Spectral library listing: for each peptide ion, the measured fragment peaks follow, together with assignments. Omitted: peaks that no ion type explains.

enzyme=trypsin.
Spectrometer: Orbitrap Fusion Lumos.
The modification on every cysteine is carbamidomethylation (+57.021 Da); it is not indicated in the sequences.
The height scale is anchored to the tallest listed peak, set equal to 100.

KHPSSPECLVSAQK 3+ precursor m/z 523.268
101.071	6	Imm-Q
110.071	12	Imm-H
129.102	23	y(1)-H2O+
130.086	6	y(1)-NH3+
133.043	23	Imm-C(cam)
147.113	11	y(1)+
157.097	5	internal PS-CO
185.092	7	internal PS
199.108	6	internal PE-CO
227.102	14	internal PE
235.118	5	internal HP
246.126	12	internal CL-CO
254.113	13	internal PSS-H2O
257.160	10	y(2)-H2O+
258.143	19	y(2)-NH3+
272.124	8	internal PSS
274.121	7	internal CL
275.171	18	y(2)+
287.134	6	internal SAQ
346.208	19	y(3)+
363.214	5	b(3)+
373.190	7	internal CLV
386.205	6	internal VSAQ
387.132	11	internal PEC
416.215	6	y(4)-NH3+
433.239	91	y(4)+
498.217	14	internal PSSPE
518.747	8	b(9)++
519.261	21	b(5)-H2O+
532.308	100	y(5)+
537.278	38	b(5)+
616.317	14	b(6)-H2O+
634.330	15	b(6)+
645.391	57	y(6)+
651.820	6	y(12)++
658.246	6	internal PSSPEC
735.375	14	a(7)+
745.361	6	b(7)-H2O+
763.372	49	b(7)+
788.394	8	y(7)-NH3+
805.422	69	y(7)+
895.407	12	a(8)+
905.386	12	b(8)-H2O+
916.449	7	y(8)-H2O+
923.402	52	b(8)+
934.464	14	y(8)+
1008.485	8	a(9)+
1018.472	9	b(9)-H2O+
1031.515	34	y(9)+
1036.486	17	b(9)+
1100.535	6	y(10)-H2O+
1118.541	10	y(10)+
Match confidence: almost certain